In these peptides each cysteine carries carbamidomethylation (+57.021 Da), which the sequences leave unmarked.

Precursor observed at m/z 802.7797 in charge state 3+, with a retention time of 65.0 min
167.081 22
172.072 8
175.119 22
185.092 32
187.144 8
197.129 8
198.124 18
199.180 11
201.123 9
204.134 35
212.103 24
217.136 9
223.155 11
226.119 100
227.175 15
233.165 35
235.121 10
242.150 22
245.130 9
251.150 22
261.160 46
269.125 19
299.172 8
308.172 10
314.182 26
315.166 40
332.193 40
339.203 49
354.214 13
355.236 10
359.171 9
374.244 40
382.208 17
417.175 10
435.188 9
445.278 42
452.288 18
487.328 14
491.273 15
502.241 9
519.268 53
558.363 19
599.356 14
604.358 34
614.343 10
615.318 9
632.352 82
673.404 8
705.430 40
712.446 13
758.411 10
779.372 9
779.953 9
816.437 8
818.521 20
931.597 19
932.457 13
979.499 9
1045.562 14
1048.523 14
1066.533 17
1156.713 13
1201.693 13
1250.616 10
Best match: PNGLHLPSYSPSPQLIFIIQGK [firm]
Formula: C113H176N28O30
Calculated mass: 2405.3107 Da
Mass error: +2.7 ppm
Share of listed intensity explained: 86%
Bonds covered: 16 of 21
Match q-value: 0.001
Specificity: one end was not made by the enzyme
Order not fixed by the main ion series: P1-N2, P7-S8, P11-S12, P13-Q14, G21-K22
Fragment annotation:
* 167.08 = internal PS-H2O
* 172.07 = internal NG
* 185.09 = internal PS
* 198.12 = internal PQ-CO
* 199.18 = internal LI-CO
* 204.13 = y2
* 212.10 = b2
* 223.16 = internal LH-CO
* 226.12 = internal PQ
* 227.18 = internal LI
* 233.17 = internal IF-CO
* 242.15 = internal QL
* 251.15 = internal LH
* 261.16 = internal IF
* 269.13 = b3
* 299.17 = internal IQG
* 308.17 = internal GLH
* 314.18 = y3-H2O
* 315.17 = y3-NH3
* 332.19 = y3
* 339.20 = internal PQL
* 354.21 = a4
* 355.24 = internal QLI
* 374.24 = internal LIF
* 382.21 = b4
* 435.19 = internal PSYS
* 445.28 = y4
* 452.29 = internal PQLI
* 487.33 = internal LIFI
* 491.27 = a5
* 502.24 = b5-NH3
* 519.27 = b5
* 558.36 = y5
* 599.36 = internal PQLIF
* 604.36 = a6
* 614.34 = b6-H2O
* 632.35 = b6
* 705.43 = y6
* 816.44 = b8
* 818.52 = y7
* 931.60 = y8
* 979.50 = b9
* 1048.52 = b10-H2O
* 1066.53 = b10
* 1156.71 = y10
* 1250.62 = b12

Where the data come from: Cleavage enzyme: trypsin. Tandem mass spectra were obtained by HCD.